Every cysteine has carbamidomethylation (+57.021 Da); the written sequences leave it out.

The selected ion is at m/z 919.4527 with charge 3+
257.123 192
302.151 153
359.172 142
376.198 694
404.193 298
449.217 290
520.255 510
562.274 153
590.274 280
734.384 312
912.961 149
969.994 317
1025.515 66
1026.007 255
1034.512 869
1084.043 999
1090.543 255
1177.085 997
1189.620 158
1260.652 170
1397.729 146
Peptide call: GAAGFWVENGEIQHAVQEVTIAGNMK
Match confidence: 0.99
Not ruled out: none close
Mods: none | Calculated mass: 2755.3388 Da | Precursor mass error: -0.9 ppm | Share of listed intensity explained: 96% | Bond coverage: 13 of 25 | Protein's organism: Pseudomonas putida | Precursor neutral mass: 2755.336 Da | Order not shown by the fragments: G1-G4, G10-Q13, Q17-V19, T20-I21, G23-K26
What each peak is: 257.123 b4 | 376.198 a5 | 404.193 b5 | 449.217 y4 | 520.255 y5 | 562.274 a6 | 590.274 b6 | 734.384 y7 | 912.961 y17²⁺ | 969.994 y18²⁺ | 1025.515 y19-H2O²⁺ | 1026.007 y19-NH3²⁺ | 1034.512 y19²⁺ | 1084.043 y20²⁺ | 1090.543 y10 | 1177.085 y21²⁺ | 1189.620 y11 | 1260.652 y12 | 1397.729 y13

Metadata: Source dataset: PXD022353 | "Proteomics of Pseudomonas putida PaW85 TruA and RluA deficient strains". Taxon: Pseudomonas putida KT2440. Conditions of this sample: strain: PaW85 (KT2440 isogenic); material: whole cells; genotype: wild type; medium: M9 glucose + casamino acids; time: mid-log phase. Enzyme used for proteolysis: trypsin. The peptides were measured on LTQ Orbitrap XL.